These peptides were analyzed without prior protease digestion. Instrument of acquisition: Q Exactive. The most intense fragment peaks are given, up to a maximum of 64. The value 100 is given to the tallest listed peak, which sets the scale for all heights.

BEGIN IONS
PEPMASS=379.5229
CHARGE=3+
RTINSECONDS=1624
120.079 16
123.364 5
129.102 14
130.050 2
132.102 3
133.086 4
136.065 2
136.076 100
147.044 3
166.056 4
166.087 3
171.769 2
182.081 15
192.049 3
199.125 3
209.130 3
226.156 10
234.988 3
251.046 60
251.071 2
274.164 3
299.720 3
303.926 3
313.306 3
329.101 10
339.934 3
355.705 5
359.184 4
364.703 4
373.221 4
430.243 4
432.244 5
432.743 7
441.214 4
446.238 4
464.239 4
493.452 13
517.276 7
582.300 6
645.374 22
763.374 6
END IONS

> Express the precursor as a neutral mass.
Taking the proton mass 1.00728 off the m/z and then multiplying by 3 gives 1135.547 Da.

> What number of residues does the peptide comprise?
It has 9 residues.

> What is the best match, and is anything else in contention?
KPFGSKM(ox)YY - 99%

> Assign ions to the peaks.
immonium F 120.079 | immonium Y 136.076 | y1 182.081 | b2-NH3 209.130 | b2 226.156 | b3 373.221 | b4 430.243 | b5 517.276 | b6 645.374

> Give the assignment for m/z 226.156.
The ion at m/z 226.156 is b2, corresponding to the first 2 residues (KP), charge 1+.